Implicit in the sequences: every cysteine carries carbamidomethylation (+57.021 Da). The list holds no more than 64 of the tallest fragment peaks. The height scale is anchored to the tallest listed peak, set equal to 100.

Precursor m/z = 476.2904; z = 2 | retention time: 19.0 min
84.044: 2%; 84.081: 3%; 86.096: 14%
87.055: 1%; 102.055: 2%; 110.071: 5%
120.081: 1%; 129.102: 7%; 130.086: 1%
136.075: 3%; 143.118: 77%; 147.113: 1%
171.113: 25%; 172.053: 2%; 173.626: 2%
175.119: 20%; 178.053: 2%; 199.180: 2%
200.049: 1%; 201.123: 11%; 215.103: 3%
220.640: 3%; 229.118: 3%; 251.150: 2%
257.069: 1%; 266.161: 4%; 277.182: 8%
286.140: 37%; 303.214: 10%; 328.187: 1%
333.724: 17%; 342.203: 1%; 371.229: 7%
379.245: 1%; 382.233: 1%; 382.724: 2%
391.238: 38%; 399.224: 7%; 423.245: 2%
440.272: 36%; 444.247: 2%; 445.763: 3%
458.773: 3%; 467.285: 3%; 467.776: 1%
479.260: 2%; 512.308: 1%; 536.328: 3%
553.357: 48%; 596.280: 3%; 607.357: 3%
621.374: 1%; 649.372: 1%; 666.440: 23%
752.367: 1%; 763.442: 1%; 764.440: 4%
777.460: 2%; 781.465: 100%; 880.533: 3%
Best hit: [Formyl]-IKEIHKR - 90%
Molecular formula: C42H74N14O11 | Calculated monoisotopic mass: 950.5661 Da | Explained intensity: 31% | Observed mass: 950.566 Da
Fragment assignments:
84.044: 2% (immonium E-H2O); 84.081: 3% (immonium K-NH3); 86.096: 14% (immonium L/I)
87.055: 1% (?); 102.055: 2% (immonium E); 110.071: 5% (immonium H)
120.081: 1% (?); 129.102: 7% (?); 130.086: 1% (?)
136.075: 3% (?); 143.118: 77% (?); 147.113: 1% (?)
171.113: 25% (?); 172.053: 2% (?); 173.626: 2% (?)
175.119: 20% (y1); 178.053: 2% (?); 199.180: 2% (?)
200.049: 1% (?); 201.123: 11% (?); 215.103: 3% (?)
220.640: 3% (?); 229.118: 3% (?); 251.150: 2% (?)
257.069: 1% (?); 266.161: 4% (?); 277.182: 8% (y4^2)
286.140: 37% (?); 303.214: 10% (y2); 328.187: 1% (?)
333.724: 17% (?); 342.203: 1% (?); 371.229: 7% (a3)
379.245: 1% (int. IHK); 382.233: 1% (?); 382.724: 2% (?)
391.238: 38% (?); 399.224: 7% (b3); 423.245: 2% (y3-NH3)
440.272: 36% (y3); 444.247: 2% (?); 445.763: 3% (?)
458.773: 3% (?); 467.285: 3% (prec-H2O^2); 467.776: 1% (prec-NH3^2)
479.260: 2% (?); 512.308: 1% (b4); 536.328: 3% (y4-NH3)
553.357: 48% (y4); 596.280: 3% (?); 607.357: 3% (?)
621.374: 1% (a5); 649.372: 1% (b5); 666.440: 23% (?)
752.367: 1% (?); 763.442: 1% (?); 764.440: 4% (?)
777.460: 2% (b6); 781.465: 100% (?); 880.533: 3% (?)

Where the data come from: Species sampled: Mus musculus. Sample conditions: material: keratinocytes; genotype: Cre-inducible TurboID-MAP3K1 transgenic. Peptides were generated by digestion with trypsin. Instrument and fragmentation method: Orbitrap Eclipse, HCD.